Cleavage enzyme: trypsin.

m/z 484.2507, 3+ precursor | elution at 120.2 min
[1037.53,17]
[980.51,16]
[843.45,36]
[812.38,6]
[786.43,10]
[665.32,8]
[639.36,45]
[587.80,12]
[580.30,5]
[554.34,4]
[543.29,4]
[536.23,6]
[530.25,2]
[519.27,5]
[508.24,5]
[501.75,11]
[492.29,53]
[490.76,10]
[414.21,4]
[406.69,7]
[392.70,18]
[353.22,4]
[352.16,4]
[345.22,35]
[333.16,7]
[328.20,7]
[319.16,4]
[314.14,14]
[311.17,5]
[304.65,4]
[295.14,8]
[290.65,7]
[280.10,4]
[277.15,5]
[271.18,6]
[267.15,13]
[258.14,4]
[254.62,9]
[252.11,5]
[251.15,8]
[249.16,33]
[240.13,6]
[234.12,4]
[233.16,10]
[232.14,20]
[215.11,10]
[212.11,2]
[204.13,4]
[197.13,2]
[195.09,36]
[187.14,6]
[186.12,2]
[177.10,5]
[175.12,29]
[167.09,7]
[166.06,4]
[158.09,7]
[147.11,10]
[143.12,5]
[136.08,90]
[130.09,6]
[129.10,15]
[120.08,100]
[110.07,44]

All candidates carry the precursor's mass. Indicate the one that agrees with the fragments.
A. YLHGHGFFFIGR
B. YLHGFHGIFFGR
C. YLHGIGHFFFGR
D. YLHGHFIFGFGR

Option A: YLHGHGFFFIGR. b and y ion matches: 19 for A, 12 for B, 9 for C and 11 for D.

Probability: 99%
What each peak is: imm. H 110.07, imm. F 120.08, imm. Y 136.08, y1-NH3 158.09, internal HG-CO 167.09, y1 175.12, internal HG 195.09, y2-NH3 215.11, y2 232.14, a2 249.16, internal LH 251.15, internal GHG 252.11, internal FF-CO 267.15, b2 277.15, internal FF 295.14, b5++ 304.65, y3-NH3 328.20, b6++ 333.16, y3 345.22, internal GFF 352.16, b7++ 406.69, b3 414.21, y8++ 490.76, y4 492.29, y9++ 519.27, y10++ 587.80, y5 639.36, b6 665.32, y6 786.43, b7 812.38, y7 843.45, y8 980.51, y9 1037.53